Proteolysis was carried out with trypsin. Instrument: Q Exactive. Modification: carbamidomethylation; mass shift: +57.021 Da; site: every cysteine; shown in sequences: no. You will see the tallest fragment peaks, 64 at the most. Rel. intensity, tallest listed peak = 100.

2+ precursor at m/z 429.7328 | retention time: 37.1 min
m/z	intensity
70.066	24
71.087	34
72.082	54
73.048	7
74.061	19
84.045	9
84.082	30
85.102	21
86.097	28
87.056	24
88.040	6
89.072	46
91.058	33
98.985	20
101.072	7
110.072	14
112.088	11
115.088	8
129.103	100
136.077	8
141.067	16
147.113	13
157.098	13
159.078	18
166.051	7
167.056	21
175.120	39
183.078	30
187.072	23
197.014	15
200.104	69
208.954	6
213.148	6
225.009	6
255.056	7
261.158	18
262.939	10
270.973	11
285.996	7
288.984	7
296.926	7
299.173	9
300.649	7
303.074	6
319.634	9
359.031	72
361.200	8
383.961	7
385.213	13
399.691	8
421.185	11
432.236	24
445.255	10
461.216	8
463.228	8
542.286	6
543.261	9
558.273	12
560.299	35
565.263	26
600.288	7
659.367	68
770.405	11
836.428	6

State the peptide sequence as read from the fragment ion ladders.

At charge 2+, a precursor m/z of 429.7328 gives a neutral mass of 857.451 Da.

The y-ion series, read from the C-terminus, with a start of 19.018 (water plus a proton):
y1 175.120: +156.102 = R
y2 361.200: +186.080 = W
y3 432.236: +71.036 = A
y4 560.299: +128.063 = Q
y5 659.367: +99.068 = V
Whole peptide (MH+) minus the last y ion: 199.09 = a mass that would fit A + Q

We read the b series from the N-terminus, starting from a proton (1.007):
b2 200.104: +199.097 = a mass that would fit A + Q
b3 299.173: +99.069 = V

These singly charged ions give only part of the sequence: [gap 199.097]VQAWR.

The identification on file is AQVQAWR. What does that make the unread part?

Gap 199.097 -> AQ (199.096)
The whole peptide comes to 857.451 Da, against 857.451 measured.

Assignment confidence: 99%
Identified fragments: b2 = 200.104, y5 = 659.367, V immonium = 72.082, y1 = 175.120, y4 = 560.299, b2-NH3 = 183.078, y3 = 432.236, R-NH3 immonium = 112.088, y6-NH3 = 770.405, b3 = 299.173, Q-NH3 immonium = 84.045, y2 = 361.200, Q immonium = 101.072, y4-H2O = 542.286